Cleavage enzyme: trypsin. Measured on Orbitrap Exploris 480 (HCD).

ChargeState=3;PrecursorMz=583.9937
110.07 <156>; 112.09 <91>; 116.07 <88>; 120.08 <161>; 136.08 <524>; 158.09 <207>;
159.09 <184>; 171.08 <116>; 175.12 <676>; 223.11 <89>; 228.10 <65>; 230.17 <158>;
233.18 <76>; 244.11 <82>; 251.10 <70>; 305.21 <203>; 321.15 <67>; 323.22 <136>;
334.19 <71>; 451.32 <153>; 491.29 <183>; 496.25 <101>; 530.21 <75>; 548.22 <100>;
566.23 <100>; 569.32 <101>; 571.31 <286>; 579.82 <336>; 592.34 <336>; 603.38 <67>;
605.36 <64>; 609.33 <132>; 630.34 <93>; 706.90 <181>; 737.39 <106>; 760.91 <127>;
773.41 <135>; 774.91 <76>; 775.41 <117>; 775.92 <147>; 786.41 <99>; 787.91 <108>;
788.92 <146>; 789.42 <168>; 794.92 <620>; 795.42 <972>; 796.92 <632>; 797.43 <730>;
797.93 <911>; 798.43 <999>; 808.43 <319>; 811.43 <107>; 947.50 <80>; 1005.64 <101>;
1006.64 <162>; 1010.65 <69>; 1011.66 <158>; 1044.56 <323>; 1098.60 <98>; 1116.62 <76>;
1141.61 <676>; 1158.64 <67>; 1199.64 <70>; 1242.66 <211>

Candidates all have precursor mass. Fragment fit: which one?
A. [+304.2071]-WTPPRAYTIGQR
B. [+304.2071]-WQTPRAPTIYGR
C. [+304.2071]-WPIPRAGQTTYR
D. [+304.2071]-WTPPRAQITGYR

Answer: D
Matching the b and y ions to the spectrum gives 8 for A, 4 for B, 4 for C and 11 for D.

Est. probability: 99%
Peaks accounted for: 175.12 [y1], 1141.61 [y10-17], 136.08 [Y immonium], 579.82 [y10^2], 592.34 [b2], 1044.56 [y9-17], 808.43 [y7], 571.31 [y10-17^2], 1242.66 [y11-17], 158.09 [y1-17], 305.21 [whole tag], 159.09 [W immonium], 491.29 [b1], 706.90 [b10^2], 609.33 [y5], 737.39 [y6], 496.25 [y4], 630.34 [y11^2], 112.09 [R-17 immonium], 947.50 [y8-17], 321.15 [y2-17], 1158.64 [y10]